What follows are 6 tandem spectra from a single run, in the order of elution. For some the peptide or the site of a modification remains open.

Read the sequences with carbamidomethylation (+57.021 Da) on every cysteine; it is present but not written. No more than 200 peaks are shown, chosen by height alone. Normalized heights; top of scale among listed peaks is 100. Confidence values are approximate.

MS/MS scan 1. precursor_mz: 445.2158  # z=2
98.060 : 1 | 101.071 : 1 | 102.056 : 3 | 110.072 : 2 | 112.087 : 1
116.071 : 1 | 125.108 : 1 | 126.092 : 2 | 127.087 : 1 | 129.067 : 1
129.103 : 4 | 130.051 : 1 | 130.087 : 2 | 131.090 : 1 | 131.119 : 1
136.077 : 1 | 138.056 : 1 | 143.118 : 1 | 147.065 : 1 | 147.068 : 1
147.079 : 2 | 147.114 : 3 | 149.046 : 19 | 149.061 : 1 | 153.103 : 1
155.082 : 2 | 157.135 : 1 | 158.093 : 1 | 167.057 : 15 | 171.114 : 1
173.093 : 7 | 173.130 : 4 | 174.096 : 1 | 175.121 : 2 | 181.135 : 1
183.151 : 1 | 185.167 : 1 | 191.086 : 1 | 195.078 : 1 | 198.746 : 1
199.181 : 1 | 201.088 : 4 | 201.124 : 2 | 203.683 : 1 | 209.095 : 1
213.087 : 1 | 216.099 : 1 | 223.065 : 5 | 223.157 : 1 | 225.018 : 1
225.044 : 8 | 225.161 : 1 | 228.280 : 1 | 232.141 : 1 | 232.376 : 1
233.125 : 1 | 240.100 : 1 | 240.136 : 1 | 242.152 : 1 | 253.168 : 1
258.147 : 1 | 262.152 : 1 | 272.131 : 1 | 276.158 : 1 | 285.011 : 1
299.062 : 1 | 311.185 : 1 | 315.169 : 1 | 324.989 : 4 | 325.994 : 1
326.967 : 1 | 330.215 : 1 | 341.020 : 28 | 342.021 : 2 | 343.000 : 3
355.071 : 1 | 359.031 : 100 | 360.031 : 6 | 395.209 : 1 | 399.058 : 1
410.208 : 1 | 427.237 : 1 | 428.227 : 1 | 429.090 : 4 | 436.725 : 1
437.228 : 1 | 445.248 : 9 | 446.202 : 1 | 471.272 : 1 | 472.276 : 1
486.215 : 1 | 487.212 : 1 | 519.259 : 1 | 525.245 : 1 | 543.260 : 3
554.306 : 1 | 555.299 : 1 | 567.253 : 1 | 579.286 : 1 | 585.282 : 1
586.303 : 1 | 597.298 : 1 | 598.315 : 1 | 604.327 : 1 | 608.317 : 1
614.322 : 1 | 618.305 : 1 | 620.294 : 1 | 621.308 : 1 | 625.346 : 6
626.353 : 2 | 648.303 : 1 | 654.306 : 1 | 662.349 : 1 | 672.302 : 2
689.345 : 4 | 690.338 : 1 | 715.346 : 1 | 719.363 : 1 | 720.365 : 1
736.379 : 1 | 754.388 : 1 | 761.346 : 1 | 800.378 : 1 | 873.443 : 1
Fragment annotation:
y1	147.079
y3	315.169
y4	471.272
y5	618.305
y6	689.345
b2	201.088
b3	272.131
y1-18	129.067
y1-17	130.051
y5-64	554.306
y6-64	625.346
y7-64	754.388
y7-18	800.378
b6-64	608.317
b6-18	654.306
a2	173.093
imm Q	101.071
imm E	102.056
imm R-17	112.087
a2 13C	174.096
y4 13C	472.276
y6-64 13C	626.353
Peptide call: AEAM(ox)RPAQ, 0.90
Precursor mass error: +5.3 ppm; Matched intensity: 12%; Peptide ends: one end was not made by the enzyme

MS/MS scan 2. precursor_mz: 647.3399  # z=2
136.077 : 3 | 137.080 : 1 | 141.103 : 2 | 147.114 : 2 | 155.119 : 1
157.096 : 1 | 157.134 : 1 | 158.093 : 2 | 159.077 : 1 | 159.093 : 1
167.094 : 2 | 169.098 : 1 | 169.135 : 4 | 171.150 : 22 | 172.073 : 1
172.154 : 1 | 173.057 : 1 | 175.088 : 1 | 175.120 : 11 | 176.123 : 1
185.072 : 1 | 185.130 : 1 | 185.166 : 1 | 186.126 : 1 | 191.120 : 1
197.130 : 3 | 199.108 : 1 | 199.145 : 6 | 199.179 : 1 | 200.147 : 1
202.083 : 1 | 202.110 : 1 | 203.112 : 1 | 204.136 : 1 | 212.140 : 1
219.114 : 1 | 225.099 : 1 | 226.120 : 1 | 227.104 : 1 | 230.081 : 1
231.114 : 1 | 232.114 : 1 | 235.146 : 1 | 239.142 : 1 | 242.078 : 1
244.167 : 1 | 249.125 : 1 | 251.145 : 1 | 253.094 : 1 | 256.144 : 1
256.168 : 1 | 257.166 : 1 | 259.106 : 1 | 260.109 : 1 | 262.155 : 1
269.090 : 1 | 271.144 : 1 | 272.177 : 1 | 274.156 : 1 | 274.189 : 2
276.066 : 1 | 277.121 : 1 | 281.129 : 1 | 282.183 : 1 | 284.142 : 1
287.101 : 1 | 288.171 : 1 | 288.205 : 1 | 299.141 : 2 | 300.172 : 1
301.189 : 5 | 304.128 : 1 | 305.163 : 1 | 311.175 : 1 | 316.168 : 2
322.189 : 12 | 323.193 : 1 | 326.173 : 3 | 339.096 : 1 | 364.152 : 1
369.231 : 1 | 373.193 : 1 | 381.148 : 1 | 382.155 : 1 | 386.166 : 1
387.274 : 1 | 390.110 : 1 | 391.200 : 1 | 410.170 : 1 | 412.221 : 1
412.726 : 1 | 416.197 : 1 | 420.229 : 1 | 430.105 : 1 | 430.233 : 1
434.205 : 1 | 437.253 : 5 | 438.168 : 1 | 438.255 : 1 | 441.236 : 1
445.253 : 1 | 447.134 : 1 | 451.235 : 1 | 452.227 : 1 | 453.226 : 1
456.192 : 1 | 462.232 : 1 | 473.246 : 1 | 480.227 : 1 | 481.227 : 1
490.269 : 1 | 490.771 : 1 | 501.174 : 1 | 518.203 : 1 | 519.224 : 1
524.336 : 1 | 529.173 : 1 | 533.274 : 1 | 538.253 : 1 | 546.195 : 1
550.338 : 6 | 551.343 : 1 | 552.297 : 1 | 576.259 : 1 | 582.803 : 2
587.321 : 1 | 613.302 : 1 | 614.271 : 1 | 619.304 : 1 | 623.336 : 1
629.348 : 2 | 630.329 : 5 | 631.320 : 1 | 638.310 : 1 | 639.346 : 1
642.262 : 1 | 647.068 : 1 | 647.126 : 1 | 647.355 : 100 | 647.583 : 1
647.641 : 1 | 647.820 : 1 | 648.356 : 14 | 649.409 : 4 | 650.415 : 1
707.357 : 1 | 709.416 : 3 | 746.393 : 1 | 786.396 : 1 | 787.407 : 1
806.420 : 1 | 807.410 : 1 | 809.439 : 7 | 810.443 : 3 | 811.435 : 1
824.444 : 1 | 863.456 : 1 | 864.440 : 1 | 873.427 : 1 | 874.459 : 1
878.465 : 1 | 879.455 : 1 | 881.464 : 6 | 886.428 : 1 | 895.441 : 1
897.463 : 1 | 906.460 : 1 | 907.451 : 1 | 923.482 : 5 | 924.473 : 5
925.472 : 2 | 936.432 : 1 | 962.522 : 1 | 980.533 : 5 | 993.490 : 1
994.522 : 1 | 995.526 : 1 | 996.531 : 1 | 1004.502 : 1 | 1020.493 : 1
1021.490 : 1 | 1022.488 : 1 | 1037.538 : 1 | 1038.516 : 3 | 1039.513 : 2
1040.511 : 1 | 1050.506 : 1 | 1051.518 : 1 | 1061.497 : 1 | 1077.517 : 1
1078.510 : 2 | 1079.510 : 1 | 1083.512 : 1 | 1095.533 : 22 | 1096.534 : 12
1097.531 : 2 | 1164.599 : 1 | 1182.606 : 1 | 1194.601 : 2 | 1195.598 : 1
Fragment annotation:
y1	175.120
y2	274.189
y3	437.253
y4	550.338
y5	649.409
y6	809.439
y7	923.482
y8	1038.516
y9	1095.533
y10	1194.601
b2	199.145
b3	256.168
b9	1020.493
y1-17	158.093
y2-17	257.166
y3-17	420.229
y7-17	906.460
y8-17	1021.490
y9-17	1078.510
a2	171.150
int. GN(deam)	173.057
int. N(deam)N-28	202.083
int. N(deam)N	230.081
int. CV-28	232.114
int. CV	260.109
int. GN(deam)N	287.101
int. CVI	373.193
int. N(deam)NC	390.110
int. GN(deam)NC	447.134
imm Y	136.077
imm Y 13C	137.080
a2 13C	172.154
y1 13C	176.123
b2 13C	200.147
y3 13C	438.255
y4 13C	551.343
y5 13C	650.415
y6 13C	810.443
y8-17 13C	1022.488
y8 13C	1039.513
y8 13C2	1040.511
y9-17 13C	1079.510
y9 13C	1096.534
y9 13C2	1097.531
y10 13C	1195.598
Peptide call: VVGN(deam)NCVIYVR, 0.55 / VVGNN(deam)CVIYVR, 0.45
The site of the modification is ambiguous.

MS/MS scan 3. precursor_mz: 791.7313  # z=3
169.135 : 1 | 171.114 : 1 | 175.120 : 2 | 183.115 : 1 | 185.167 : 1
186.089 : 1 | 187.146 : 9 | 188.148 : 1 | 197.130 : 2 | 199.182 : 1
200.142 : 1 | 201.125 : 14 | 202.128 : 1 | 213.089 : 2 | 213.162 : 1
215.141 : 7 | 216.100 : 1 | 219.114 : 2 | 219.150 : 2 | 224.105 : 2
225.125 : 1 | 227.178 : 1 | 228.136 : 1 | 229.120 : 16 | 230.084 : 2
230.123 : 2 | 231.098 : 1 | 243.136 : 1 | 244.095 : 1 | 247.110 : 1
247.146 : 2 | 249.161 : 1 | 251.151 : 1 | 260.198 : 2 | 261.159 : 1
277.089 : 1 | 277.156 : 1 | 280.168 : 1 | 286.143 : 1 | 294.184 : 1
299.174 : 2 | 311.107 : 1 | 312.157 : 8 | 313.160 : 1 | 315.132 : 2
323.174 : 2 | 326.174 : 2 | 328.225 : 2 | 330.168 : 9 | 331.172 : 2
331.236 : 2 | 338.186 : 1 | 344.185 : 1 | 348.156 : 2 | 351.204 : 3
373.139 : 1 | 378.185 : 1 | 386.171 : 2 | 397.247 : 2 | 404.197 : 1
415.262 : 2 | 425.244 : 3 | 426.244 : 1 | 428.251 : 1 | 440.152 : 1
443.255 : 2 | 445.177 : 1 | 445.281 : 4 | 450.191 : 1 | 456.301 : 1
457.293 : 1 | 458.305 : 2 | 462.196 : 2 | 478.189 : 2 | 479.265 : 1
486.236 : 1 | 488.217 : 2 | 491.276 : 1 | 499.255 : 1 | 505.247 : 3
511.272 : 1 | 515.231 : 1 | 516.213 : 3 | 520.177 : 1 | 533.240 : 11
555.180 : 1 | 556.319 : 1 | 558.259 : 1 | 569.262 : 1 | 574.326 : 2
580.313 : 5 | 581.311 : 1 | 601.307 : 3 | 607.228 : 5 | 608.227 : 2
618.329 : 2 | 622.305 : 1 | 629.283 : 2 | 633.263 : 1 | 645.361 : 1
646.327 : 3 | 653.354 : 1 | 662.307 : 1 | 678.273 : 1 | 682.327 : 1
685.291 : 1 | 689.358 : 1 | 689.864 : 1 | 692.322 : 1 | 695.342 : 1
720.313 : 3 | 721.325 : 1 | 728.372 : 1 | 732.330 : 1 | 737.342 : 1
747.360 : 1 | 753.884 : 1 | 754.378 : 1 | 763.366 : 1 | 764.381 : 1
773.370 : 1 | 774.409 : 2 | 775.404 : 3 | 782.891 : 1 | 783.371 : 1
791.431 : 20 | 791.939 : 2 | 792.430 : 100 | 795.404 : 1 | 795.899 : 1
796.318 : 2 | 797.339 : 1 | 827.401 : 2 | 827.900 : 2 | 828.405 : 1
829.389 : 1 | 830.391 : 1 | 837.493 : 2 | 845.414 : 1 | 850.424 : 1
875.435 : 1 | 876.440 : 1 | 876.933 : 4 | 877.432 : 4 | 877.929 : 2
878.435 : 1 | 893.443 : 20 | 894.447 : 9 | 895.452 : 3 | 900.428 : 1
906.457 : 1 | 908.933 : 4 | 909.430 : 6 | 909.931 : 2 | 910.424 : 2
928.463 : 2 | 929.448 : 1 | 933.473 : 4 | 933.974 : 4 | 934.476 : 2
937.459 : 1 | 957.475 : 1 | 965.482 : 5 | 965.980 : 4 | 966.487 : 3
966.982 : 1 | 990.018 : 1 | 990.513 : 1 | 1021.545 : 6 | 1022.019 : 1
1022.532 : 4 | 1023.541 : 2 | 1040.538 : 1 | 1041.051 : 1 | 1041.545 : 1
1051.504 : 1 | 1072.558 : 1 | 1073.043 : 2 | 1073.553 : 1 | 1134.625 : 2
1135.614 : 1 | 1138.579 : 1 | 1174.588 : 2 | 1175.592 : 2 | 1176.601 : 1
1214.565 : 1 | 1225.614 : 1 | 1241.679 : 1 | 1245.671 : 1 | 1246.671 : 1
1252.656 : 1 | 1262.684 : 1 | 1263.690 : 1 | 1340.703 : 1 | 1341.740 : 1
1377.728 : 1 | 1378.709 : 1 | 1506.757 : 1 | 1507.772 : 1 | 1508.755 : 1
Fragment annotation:
y2	294.184
y3	351.204
y4	479.265
y5	580.313
y6	695.342
y8	893.443
y9	1021.545
y9^2+	511.272
y10	1134.625
y11	1262.684
y12^2+	689.358
y13	1506.757
y13^2+	753.884
y14^2+	827.401
y15^2+	908.933
y16^2+	965.482
y17^2+	1022.019
b2	229.120
b3	330.168
b4	443.255
y2-17	277.156
y8-18	875.435
y14-64^2+	795.404
y15-64^2+	876.933
y15-17^2+	900.428
y16-64^2+	933.473
y17-64^2+	990.018
b3-18	312.157
b4-18	425.244
a2	201.125
a4	415.262
int. ETI-18	326.174
int. TII	328.225
int. ETI	344.185
int. EDQ	373.139
int. YM(ox)E	440.152
int. M(ox)EDQ	520.177
int. YM(ox)ED	555.180
a2 13C	202.128
b2 13C	230.123
b3-18 13C	313.160
b3 13C	331.172
b4-18 13C	426.244
y5 13C	581.311
y12^2+ 13C	689.864
y14-64^2+ 13C	795.899
y14^2+ 13C	827.900
y14^2+ 13C2	828.405
y8-18 13C	876.440
y15-64^2+ 13C	877.432
y15-64^2+ 13C2	877.929
y15-64^2+ 13C3	878.435
y8 13C	894.447
y8 13C2	895.452
y15^2+ 13C	909.430
y15^2+ 13C2	909.931
y15^2+ 13C3	910.424
y16-64^2+ 13C	933.974
y16-64^2+ 13C2	934.476
y16^2+ 13C	965.980
y16^2+ 13C2	966.487
y16^2+ 13C3	966.982
y17-64^2+ 13C	990.513
y11 13C	1263.690
y13 13C	1507.772
Peptide call: VETIIYM(ox)EDQLKPTDTQGFK selected as M+1, 0.99
Matched intensity: 37%

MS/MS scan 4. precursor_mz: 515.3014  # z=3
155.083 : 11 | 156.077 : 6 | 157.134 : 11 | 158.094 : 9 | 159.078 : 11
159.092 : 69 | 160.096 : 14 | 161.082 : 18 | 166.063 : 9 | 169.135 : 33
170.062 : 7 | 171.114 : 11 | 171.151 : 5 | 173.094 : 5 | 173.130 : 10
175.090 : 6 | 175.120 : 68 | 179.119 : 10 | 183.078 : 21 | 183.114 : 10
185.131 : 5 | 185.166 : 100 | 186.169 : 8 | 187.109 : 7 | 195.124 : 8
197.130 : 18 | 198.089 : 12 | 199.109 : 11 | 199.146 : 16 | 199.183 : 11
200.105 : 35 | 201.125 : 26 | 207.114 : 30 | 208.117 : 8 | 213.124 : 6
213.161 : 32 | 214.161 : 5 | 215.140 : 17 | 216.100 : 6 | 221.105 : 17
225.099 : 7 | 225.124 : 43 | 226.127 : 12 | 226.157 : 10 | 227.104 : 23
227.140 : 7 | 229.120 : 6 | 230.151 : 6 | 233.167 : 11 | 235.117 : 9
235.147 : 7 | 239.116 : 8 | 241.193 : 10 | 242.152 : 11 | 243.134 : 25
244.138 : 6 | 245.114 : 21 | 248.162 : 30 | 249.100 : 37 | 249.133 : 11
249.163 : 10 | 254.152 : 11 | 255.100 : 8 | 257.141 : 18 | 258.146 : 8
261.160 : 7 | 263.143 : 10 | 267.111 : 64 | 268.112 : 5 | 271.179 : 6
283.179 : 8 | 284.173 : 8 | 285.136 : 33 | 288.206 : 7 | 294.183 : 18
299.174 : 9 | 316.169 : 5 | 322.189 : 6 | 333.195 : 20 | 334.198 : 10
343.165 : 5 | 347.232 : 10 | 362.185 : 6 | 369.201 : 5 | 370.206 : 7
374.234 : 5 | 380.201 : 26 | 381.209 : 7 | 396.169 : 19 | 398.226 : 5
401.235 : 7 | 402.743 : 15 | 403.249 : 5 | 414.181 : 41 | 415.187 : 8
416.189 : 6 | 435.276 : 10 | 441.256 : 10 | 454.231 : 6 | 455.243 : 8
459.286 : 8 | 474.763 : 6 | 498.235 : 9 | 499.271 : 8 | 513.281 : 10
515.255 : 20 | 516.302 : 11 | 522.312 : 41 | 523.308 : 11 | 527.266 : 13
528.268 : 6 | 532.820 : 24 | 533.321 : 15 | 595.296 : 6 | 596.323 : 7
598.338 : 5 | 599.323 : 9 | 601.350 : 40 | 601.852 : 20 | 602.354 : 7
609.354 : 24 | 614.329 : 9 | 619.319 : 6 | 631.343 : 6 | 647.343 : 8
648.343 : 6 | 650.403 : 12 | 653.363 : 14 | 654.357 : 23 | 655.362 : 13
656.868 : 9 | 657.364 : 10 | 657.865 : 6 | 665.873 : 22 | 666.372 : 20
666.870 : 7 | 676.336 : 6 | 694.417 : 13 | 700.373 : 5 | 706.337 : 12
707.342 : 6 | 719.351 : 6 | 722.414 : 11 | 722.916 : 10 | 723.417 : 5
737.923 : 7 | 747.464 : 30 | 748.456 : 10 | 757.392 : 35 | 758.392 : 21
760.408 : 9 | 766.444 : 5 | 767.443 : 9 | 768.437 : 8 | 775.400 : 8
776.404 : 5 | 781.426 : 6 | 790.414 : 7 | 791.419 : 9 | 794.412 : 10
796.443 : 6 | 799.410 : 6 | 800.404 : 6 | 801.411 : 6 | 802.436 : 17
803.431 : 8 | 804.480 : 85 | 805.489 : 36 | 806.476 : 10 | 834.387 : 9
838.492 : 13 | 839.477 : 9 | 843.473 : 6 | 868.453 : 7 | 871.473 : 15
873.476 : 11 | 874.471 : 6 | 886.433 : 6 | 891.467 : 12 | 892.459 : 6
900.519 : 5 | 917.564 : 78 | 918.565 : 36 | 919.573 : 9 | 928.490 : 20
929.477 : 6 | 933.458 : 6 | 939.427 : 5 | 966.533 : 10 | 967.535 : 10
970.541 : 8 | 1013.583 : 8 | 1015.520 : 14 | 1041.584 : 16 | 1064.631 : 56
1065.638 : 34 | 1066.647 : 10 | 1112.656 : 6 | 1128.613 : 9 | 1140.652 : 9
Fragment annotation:
y1	175.120
y2	288.206
y3	435.276
y4	522.312
y5	650.403
y6	747.464
y6^2+	374.234
y7	804.480
y7^2+	402.743
y8	917.564
y8^2+	459.286
y9	1064.631
y9^2+	532.820
y10^2+	601.350
y10^3+	401.235
y11^2+	665.873
y12^2+	722.414
b2	213.161
b7	796.443
y1-17	158.094
y2-17	271.179
y11-18^2+	656.868
y11-17^2+	657.364
a2	185.166
int. GPK	283.179
int. EHF-18	396.169
int. EHF	414.181
int. HFLG	455.243
int. LEHF	527.266
a2 13C	186.169
int. EHF 13C	415.187
int. LEHF 13C	528.268
y9^2+ 13C	533.321
y10^2+ 13C	601.852
y10^2+ 13C2	602.354
y11-17^2+ 13C	657.865
y11^2+ 13C	666.372
y11^2+ 13C2	666.870
y12^2+ 13C	722.916
y12^2+ 13C2	723.417
y7 13C	805.489
y8 13C	918.565
y8 13C2	919.573
y9 13C	1065.638
y9 13C2	1066.647
Peptide call: VLEHFLGPKSFLR selected as M+1, 0.99
Matched intensity: 36%

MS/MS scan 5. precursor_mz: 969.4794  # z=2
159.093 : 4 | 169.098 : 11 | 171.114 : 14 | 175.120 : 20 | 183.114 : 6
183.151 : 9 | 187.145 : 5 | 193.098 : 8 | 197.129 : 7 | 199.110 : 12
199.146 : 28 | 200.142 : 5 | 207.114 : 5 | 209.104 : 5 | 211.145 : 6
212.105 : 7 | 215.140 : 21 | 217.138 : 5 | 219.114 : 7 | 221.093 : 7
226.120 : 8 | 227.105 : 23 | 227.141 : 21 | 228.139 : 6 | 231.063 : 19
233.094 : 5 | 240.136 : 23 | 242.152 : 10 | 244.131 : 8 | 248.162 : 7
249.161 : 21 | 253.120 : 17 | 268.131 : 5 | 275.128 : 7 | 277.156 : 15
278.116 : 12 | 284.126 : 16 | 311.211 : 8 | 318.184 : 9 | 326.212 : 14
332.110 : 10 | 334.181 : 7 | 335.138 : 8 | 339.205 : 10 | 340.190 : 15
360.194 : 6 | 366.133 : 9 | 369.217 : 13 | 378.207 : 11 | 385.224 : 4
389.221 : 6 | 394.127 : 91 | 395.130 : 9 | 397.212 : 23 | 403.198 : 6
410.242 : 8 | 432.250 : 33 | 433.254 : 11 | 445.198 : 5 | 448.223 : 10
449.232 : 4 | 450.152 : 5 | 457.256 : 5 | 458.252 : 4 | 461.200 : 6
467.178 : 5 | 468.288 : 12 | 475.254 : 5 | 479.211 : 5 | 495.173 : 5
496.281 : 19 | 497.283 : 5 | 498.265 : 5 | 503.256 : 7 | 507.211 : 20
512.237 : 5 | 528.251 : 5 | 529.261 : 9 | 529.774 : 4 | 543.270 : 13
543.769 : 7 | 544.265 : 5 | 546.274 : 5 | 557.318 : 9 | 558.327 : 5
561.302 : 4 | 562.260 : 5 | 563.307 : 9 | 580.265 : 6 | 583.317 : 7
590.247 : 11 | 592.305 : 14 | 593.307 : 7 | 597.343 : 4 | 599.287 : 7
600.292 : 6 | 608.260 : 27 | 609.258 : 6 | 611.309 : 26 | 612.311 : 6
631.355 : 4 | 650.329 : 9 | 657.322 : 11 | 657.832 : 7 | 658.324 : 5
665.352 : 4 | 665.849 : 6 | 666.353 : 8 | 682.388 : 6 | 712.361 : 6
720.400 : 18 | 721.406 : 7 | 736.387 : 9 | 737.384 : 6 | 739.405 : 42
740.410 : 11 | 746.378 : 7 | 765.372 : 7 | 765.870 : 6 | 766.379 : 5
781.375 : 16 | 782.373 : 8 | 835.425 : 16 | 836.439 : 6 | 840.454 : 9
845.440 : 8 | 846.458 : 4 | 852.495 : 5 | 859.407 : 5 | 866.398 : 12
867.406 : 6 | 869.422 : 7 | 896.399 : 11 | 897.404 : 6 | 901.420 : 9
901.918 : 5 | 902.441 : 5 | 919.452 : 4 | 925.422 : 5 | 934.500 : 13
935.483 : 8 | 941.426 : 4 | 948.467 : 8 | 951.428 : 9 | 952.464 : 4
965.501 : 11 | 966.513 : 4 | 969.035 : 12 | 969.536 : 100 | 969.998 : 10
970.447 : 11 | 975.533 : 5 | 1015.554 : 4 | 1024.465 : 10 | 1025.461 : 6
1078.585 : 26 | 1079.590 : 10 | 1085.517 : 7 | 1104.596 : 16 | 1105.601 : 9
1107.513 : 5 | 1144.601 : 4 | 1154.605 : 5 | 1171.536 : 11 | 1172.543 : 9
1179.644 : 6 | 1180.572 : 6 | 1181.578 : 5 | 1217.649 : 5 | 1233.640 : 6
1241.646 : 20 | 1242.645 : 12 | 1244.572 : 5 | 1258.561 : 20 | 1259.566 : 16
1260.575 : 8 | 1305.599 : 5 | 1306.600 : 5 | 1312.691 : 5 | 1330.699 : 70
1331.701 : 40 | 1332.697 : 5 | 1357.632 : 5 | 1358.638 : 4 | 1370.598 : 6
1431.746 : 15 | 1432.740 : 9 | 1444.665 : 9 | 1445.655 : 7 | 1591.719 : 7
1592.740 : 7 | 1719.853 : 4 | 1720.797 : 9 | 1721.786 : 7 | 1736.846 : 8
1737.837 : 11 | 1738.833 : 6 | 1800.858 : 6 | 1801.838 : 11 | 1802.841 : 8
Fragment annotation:
y2	253.120
y5	592.305
y6	720.400
y7	835.425
y8	934.500
y10	1104.596
y11	1233.640
y12	1330.699
y12^2+	665.849
y13	1431.746
b2	231.063
b3	394.127
b4	507.211
b5	608.260
y12-18	1312.691
y15-18^2+	845.440
b5-18	590.247
b10-18	1085.517
a3	366.133
a5	580.265
int. PEG	284.126
int. PEL	340.190
int. YLT-18	360.194
int. YLT	378.207
int. PEGL	397.212
int. KPEL	468.288
int. PEGLV	496.281
int. PELY	503.256
int. PEGLVD	611.309
b3 13C	395.130
int. PEGLV 13C	497.283
y5 13C	593.307
b5 13C	609.258
int. PEGLVD 13C	612.311
y12^2+ 13C	666.353
y6 13C	721.406
y10 13C	1105.601
y12 13C	1331.701
y12 13C2	1332.697
y13 13C	1432.740
Peptide call: DDYLTPEGLVDKPELYA, 0.99
Precursor mass error: +7.0 ppm; Matched intensity: 31%; Peptide ends: one end was not made by the enzyme

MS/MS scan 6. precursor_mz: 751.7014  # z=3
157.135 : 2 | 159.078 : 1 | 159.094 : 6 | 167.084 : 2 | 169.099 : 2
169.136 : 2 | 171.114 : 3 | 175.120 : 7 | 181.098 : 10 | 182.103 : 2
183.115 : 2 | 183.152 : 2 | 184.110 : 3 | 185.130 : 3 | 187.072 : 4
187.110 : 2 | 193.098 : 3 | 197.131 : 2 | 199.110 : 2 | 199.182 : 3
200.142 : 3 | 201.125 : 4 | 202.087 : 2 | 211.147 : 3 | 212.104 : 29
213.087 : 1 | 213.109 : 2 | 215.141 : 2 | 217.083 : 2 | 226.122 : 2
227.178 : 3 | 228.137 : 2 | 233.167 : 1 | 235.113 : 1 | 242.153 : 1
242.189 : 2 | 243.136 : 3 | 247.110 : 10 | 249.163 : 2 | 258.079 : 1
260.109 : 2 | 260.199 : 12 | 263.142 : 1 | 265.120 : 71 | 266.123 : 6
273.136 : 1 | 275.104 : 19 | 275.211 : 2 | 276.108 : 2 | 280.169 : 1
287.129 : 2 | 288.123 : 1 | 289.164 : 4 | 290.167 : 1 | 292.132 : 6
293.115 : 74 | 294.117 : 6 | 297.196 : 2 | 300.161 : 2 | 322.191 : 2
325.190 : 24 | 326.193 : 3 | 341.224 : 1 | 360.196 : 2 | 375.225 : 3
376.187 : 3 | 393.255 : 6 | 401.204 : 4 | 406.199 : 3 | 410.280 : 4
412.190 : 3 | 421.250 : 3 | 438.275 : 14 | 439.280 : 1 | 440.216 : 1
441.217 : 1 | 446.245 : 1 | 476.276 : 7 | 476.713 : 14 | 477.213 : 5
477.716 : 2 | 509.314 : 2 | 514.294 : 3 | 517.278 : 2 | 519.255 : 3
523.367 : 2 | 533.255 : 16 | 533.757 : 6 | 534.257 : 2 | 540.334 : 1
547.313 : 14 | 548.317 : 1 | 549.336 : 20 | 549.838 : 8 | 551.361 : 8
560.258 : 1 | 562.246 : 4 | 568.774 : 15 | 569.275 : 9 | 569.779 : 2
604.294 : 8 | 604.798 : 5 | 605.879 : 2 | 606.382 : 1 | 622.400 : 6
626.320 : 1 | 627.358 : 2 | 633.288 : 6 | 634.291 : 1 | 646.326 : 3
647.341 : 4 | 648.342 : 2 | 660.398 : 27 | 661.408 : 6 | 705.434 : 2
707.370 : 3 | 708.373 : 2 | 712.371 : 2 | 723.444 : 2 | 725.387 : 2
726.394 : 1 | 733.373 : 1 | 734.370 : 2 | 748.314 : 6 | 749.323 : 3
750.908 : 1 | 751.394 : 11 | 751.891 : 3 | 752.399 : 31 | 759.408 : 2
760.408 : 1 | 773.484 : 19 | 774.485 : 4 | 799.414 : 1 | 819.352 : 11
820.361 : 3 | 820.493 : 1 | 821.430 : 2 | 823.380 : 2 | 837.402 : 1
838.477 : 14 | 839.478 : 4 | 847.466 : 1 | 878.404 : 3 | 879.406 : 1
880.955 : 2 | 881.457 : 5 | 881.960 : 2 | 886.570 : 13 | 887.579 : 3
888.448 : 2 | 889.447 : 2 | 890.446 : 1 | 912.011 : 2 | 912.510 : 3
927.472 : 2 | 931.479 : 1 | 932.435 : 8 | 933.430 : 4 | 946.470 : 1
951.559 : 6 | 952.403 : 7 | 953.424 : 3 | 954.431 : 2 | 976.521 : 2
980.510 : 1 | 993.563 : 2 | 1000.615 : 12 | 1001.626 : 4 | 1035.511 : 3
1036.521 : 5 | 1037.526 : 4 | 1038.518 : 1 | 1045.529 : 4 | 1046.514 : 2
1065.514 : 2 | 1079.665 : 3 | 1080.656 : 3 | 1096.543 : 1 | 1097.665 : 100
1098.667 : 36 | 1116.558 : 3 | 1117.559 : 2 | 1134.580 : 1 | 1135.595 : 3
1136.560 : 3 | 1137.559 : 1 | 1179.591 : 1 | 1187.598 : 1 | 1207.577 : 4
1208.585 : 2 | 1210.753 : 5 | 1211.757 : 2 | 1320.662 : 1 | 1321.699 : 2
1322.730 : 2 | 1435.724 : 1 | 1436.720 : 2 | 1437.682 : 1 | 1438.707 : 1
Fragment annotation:
y3	376.187
y5	562.246
y6	633.288
y7	748.314
y8	819.352
y9	932.435
y10	1045.529
y11	1116.558
y12	1187.598
b7	823.380
b7^2+	412.190
b8^2+	476.713
b9	1065.514
b9^2+	533.255
b10^2+	568.774
b11	1207.577
b11^2+	604.294
b12	1320.662
b10-17^2+	560.258
b8^2+ 13C	477.213
b8^2+ 13C2	477.716
b9^2+ 13C	533.757
b9^2+ 13C2	534.257
b10^2+ 13C	569.275
b10^2+ 13C2	569.779
b11^2+ 13C	604.798
y6 13C	634.291
y7 13C	749.323
y8 13C	820.361
y11 13C	1117.559
b11 13C	1208.585
Peptide call: DHRDEVAELAALLADAGENDK selected as M+1, 0.90
Matched intensity: 14%

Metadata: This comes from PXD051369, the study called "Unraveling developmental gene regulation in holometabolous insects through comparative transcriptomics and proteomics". Taxon: Bombyx mori. Recorded for this sample: material: whole animal; time: egg, freshly laid (white); stage: egg. Proteins were subjected to digestion with trypsin. Which instrument and fragmentation? Orbitrap Exploris 480 and HCD.